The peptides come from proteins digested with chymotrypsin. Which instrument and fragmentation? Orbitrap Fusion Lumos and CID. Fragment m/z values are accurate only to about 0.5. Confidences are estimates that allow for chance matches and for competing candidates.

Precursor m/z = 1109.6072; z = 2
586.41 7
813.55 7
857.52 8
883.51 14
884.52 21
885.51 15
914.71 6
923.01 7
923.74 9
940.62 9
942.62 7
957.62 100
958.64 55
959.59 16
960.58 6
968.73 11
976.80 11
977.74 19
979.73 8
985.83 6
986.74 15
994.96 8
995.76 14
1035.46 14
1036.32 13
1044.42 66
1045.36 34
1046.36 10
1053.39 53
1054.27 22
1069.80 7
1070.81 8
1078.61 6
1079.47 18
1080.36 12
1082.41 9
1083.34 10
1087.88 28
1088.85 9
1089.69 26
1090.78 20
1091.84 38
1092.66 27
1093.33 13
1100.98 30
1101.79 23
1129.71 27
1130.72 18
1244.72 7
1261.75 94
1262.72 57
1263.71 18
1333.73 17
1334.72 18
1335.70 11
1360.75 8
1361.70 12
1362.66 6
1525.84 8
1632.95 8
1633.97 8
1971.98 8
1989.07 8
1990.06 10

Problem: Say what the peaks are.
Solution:
957.62,y8
1129.71,y10 +GD
1632.95,y14
1989.07,y17 +RAE
994.96,y17^2
586.41,b5
813.55,b7 +VK
1089.69,b9 +FE
1261.75,b11 +GD
923.01,b16^2
979.73,b17^2 +I
1044.42,b18^2 +E
940.62,y8-NH3
1971.98,y17-NH3
942.62,b8-H2O
1244.72,b11-NH3
1100.98,prec-H2O^2
958.64,y8+i
1090.78,b9+i
1130.72,y10+i
1262.72,b11+i
1633.97,y14+i
1990.06,y17+i

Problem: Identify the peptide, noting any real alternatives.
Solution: KTRAEVKFEGDTLVNRIEL
Confidence: very strong

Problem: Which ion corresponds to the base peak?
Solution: The ion y8 gives the peak at m/z 957.62; it corresponds to the last 8 residues (TLVNRIEL), charge 1+.

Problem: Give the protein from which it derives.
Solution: Green fluorescent protein (GFP, P42212, Aequorea victoria), residues 107 to 125.

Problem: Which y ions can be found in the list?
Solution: y8, y10, y14 and y17.